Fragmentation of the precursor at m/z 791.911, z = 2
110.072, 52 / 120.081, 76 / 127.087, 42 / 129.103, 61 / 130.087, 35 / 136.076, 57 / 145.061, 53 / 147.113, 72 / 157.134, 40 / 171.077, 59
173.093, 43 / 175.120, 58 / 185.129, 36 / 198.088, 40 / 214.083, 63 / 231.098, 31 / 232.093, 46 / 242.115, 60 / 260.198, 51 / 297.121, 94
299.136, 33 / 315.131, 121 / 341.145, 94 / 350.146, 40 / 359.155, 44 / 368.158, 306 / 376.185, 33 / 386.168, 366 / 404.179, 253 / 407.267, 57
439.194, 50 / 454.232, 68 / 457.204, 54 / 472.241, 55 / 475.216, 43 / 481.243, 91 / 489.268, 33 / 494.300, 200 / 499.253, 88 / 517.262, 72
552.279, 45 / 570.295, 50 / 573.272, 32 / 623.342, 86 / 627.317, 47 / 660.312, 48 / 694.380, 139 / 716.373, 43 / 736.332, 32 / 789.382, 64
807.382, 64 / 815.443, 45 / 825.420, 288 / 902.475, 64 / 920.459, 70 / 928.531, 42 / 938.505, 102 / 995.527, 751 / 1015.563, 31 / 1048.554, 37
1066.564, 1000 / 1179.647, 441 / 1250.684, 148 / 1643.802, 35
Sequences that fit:
1. SGSTAIAGIMAESFIK 99%
PTMs: none
Elemental formula: C69H115N17O23S
Calculated monoisotopic mass: 1581.8072 Da
Matched intensity: 71%
Backbone bonds with an ion: 14 of 15
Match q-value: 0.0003
Neutral mass: 1581.807 Da
Stretches of unproven order: S1-G2
What each peak is: 120.08 is imm F, 129.10 is y1-18, 130.09 is y1-17, 145.06 is b2, 147.11 is y1, 157.13 is internal AI-28, 173.09 is internal TA, 185.13 is internal AI, 214.08 is b3-18, 232.09 is b3, 260.20 is y2, 315.13 is b4-18, 376.19 is a5, 386.17 is b5-18, 404.18 is b5, 407.27 is y3, 489.27 is a6, 494.30 is y4, 499.25 is b6-18, 517.26 is b6, 570.30 is b7-18, 623.34 is y5, 627.32 is b8-18, 694.38 is y6, 825.42 is y7, 938.51 is y8, 995.53 is y9, 1048.55 is y10-18, 1066.56 is y10, 1179.65 is y11, 1250.68 is y12

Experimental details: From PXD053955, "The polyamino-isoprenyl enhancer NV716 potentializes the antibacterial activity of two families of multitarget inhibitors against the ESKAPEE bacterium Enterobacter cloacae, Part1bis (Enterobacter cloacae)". Species sampled: Enterobacter cloacae. Peptides were produced with trypsin as the protease. Acquisition was done on Q Exactive Plus. Note that fragments of known charge are reported as if singly charged.